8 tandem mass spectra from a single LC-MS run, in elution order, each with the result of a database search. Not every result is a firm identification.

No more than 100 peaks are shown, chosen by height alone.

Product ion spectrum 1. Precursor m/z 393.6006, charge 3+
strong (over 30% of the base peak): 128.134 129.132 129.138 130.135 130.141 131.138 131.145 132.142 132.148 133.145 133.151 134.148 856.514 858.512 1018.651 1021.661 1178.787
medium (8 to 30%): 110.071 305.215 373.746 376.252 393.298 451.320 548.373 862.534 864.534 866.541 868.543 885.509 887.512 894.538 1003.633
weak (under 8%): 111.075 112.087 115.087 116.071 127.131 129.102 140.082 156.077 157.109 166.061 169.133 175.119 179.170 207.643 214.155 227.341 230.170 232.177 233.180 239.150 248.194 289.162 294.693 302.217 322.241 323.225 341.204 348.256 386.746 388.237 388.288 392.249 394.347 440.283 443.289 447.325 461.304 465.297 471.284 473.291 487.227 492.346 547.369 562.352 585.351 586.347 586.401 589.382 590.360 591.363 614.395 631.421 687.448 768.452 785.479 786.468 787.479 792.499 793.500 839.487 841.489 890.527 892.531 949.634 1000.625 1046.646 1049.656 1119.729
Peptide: no peptide assigned

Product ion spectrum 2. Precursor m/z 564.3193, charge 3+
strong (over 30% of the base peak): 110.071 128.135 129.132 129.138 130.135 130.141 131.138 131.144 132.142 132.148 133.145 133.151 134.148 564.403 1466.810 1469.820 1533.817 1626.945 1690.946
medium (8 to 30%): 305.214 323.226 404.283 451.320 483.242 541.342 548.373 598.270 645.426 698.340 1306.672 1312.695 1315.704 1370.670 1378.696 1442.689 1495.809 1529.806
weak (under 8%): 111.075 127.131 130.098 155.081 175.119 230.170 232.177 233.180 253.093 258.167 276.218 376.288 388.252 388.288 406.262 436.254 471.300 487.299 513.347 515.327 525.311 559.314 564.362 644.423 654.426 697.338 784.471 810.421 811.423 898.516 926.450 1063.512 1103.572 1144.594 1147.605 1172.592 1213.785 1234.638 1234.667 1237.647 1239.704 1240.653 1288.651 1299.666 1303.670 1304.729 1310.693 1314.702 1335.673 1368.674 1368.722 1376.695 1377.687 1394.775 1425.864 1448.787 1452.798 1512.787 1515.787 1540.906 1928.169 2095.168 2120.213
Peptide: unidentified
A peptide near this m/z would explain some peaks: [TMTpro]-VHLENM[Oxidation]GSHDIVDGNHR/4 at m/z 563.28, with y1 175.119, y4 483.242, b2 541.342, y5 598.270, b3 654.426, y6 697.338, y7 810.421

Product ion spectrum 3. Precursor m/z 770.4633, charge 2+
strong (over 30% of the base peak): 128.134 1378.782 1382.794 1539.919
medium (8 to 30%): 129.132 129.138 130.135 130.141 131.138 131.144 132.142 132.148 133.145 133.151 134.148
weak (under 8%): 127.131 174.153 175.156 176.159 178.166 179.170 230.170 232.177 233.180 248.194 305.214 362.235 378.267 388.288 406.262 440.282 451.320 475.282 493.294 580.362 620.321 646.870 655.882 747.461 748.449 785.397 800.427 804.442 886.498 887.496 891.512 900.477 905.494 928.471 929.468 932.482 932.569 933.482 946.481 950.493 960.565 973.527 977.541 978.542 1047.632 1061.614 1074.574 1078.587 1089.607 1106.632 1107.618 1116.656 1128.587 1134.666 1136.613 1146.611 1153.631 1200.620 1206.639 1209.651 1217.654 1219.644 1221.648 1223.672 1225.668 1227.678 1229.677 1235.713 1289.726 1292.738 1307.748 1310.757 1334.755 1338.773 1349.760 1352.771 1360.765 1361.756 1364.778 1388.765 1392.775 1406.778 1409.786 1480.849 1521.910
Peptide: unassigned

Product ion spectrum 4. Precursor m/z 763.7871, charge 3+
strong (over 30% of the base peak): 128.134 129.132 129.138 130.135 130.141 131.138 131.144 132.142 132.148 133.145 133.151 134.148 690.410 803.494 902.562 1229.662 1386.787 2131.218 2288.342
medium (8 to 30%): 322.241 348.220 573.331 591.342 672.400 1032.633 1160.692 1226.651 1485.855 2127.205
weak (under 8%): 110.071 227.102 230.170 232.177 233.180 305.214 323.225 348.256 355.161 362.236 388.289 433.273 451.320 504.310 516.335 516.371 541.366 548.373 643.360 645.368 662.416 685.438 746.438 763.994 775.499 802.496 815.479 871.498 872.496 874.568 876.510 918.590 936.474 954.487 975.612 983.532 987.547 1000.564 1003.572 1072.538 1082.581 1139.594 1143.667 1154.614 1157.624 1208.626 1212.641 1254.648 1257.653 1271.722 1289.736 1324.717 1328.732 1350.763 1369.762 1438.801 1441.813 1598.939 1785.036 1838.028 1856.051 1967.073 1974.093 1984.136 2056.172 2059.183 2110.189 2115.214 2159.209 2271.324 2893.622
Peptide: unidentified

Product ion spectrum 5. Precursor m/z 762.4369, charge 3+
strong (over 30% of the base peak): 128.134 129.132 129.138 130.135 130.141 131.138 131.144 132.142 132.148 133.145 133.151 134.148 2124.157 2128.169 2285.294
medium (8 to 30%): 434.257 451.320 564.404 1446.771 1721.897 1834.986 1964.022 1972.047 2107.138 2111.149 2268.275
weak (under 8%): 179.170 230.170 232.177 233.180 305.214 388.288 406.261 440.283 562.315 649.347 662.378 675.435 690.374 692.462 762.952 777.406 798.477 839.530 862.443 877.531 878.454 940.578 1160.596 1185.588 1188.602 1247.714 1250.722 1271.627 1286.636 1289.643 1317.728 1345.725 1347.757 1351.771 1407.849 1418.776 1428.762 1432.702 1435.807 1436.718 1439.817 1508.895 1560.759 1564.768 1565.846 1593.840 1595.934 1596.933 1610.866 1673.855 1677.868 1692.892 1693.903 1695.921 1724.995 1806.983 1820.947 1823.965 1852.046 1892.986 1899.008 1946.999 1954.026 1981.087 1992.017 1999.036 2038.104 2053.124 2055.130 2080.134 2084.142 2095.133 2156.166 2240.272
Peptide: none found

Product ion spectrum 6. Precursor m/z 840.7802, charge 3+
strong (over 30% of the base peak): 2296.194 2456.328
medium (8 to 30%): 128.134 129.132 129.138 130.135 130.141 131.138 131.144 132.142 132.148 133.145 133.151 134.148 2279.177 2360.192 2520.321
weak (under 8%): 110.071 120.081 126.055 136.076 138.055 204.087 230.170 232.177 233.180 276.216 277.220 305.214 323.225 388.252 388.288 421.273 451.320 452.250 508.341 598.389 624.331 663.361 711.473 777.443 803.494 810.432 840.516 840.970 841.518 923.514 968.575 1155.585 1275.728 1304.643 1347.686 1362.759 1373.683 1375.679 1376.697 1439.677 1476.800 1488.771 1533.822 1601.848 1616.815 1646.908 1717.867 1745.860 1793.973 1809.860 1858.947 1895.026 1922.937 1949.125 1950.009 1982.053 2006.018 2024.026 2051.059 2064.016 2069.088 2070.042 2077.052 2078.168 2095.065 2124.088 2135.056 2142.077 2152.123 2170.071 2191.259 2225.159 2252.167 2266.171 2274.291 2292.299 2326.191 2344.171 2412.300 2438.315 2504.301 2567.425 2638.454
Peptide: no peptide assigned

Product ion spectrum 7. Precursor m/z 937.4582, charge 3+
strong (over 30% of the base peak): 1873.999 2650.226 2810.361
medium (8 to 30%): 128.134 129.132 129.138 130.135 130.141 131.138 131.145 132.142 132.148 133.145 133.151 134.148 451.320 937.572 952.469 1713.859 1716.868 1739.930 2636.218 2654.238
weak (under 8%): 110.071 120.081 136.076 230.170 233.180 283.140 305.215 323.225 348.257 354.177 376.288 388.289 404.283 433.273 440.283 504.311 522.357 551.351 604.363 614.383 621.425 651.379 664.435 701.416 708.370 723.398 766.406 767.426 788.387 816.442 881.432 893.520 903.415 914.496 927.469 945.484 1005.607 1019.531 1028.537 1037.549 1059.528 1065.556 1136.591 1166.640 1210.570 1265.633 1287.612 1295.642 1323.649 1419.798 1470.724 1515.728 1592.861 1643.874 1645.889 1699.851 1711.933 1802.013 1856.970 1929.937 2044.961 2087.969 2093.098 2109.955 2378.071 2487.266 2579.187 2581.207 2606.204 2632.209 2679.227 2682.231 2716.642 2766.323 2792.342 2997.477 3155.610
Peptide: no reliable match

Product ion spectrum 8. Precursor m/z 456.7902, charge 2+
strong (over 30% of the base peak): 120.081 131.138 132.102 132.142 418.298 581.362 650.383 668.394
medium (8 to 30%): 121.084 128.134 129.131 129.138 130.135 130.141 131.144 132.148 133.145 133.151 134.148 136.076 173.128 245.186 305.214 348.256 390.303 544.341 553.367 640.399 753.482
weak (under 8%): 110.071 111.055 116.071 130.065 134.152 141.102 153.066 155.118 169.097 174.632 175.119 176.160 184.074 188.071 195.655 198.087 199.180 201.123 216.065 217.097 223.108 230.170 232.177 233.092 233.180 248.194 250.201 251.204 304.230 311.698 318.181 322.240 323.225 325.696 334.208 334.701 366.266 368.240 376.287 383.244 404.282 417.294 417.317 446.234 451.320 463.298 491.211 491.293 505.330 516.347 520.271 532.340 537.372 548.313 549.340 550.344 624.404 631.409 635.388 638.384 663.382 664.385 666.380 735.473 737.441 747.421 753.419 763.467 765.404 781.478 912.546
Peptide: unknown

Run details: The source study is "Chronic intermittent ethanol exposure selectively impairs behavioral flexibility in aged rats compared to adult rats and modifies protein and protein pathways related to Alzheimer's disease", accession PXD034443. Sample origin: Rattus norvegicus. The sample: material: hippocampus; time: aged (70 weeks old at start); tmt mix: ethanol gavage and water gavage rats; fraction: 15. The proteins were cleaved with trypsin. Which instrument? Q Exactive HF.